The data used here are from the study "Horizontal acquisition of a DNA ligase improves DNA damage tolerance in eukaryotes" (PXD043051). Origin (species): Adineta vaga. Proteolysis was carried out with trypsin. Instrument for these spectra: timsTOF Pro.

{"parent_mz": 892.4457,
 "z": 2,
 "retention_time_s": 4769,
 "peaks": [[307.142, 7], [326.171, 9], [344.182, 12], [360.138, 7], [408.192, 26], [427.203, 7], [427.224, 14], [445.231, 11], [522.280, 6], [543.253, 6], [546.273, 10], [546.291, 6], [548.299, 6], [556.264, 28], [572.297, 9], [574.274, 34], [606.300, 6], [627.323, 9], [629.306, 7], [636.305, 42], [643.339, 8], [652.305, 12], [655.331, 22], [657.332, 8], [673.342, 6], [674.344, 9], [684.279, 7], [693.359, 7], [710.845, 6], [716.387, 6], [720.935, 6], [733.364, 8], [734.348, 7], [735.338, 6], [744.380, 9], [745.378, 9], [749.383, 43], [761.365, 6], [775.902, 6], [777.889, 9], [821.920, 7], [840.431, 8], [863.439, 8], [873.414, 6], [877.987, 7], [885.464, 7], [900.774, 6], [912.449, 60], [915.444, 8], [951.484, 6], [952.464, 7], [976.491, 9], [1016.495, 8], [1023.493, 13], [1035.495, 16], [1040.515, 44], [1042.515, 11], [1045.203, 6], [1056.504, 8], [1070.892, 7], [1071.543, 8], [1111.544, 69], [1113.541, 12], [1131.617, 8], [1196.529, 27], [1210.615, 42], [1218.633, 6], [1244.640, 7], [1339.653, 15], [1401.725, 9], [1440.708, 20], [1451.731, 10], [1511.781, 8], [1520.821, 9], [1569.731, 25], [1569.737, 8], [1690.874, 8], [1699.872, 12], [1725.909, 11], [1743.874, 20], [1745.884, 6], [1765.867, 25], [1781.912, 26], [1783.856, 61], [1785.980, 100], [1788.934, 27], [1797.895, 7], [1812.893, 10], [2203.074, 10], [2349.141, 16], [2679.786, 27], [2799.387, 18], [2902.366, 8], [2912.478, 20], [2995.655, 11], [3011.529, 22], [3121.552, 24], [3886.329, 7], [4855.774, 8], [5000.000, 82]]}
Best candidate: TLETEVAQYIDLTC(cam)K
Reliability: 0.99
Modifications: carbamidomethylation on C14 | Formula: C77H126N18O28S | Monoisotopic mass: 1782.8710 Da | Precursor mass error: +3.3 ppm | Share of listed intensity explained: 36% | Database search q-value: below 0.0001 | Neutral mass: 1782.877 Da
Interpreted peaks:
* 307.14 = y2
* 408.19 = y3
* 636.31 = y5
* 749.38 = y6
* 912.45 = y7
* 1040.52 = y8
* 1111.54 = y9
* 1210.62 = y10
* 1339.65 = y11
* 1440.71 = y12
* 1569.74 = y13
* 344.18 = b3
* 445.23 = b4
* 574.27 = b5
* 673.34 = b6
* 744.38 = b7
* 1035.50 = b9
* 1023.49 = y8-NH3
* 326.17 = b3-H2O
* 427.22 = b4-H2O
* 556.26 = b5-H2O
* 655.33 = b6-H2O
* 716.39 = a7
* 360.14 = int(ETE)